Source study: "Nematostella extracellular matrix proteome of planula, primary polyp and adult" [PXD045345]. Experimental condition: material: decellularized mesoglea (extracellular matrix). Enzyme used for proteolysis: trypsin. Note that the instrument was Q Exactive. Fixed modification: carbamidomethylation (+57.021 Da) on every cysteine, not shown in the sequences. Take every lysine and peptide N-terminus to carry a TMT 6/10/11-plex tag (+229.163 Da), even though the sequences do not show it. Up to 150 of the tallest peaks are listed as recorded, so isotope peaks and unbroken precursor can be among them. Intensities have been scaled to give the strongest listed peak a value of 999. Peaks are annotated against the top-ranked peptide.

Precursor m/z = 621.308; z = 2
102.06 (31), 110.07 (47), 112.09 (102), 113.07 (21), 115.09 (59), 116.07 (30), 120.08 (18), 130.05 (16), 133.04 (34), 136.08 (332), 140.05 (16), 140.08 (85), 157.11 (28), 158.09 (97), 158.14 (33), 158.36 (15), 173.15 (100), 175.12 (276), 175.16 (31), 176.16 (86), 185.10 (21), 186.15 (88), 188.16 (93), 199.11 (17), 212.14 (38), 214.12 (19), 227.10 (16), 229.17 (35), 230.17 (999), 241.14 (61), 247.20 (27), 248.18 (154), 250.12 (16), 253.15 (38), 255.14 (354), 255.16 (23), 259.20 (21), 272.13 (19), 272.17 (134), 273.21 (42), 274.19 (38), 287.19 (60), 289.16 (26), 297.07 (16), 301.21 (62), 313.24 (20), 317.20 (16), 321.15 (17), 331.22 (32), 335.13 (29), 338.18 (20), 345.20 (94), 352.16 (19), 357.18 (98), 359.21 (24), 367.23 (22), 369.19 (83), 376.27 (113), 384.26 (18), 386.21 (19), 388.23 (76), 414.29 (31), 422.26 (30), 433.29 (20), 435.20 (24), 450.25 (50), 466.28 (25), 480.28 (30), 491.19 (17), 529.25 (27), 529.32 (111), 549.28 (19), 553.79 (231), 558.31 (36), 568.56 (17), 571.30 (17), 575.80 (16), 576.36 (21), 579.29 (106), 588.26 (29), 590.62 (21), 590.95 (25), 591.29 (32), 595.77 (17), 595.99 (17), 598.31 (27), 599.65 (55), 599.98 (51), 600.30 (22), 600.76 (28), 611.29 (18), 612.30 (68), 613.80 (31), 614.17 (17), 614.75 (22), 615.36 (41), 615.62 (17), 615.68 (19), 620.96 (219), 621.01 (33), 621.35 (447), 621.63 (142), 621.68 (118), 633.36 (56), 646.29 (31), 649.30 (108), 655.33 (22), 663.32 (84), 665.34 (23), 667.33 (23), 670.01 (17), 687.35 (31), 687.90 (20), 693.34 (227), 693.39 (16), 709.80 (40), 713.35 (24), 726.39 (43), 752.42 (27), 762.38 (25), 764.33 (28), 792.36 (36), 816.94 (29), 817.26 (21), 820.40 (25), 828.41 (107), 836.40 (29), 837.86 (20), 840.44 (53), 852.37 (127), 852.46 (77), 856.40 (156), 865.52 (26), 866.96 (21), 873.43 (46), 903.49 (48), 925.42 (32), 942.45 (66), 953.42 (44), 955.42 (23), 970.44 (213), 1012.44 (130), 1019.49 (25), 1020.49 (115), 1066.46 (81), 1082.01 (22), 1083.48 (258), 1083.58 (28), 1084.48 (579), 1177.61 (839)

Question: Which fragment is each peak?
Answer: imm E = 102.06 | imm R-NH3 = 112.09 | imm Y = 136.08 | y1-H2O = 157.11 | y1-NH3 = 158.09 | y1 = 175.12 | tag ion = 230.17 | y2-NH3 = 255.14 | a1 = 259.20 | y2 = 272.17 | b1 = 287.19 | y3-NH3 = 369.19 | y3 = 386.21 | a2 = 422.26 | b2 = 450.25 | y4 = 549.28 | b3 = 579.29 | precursor-H2O 2+ = 612.30 | y5-NH3 = 646.29 | y5 = 663.32 | a4 = 665.34 | b4 = 693.34 | y6 = 792.36 | a5 = 828.41 | b5 = 856.40 | a6 = 942.45 | y7 = 955.42 | b6 = 970.44

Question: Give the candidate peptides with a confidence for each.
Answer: GYENYNPR
ID confidence: near certain
Other candidates: nothing close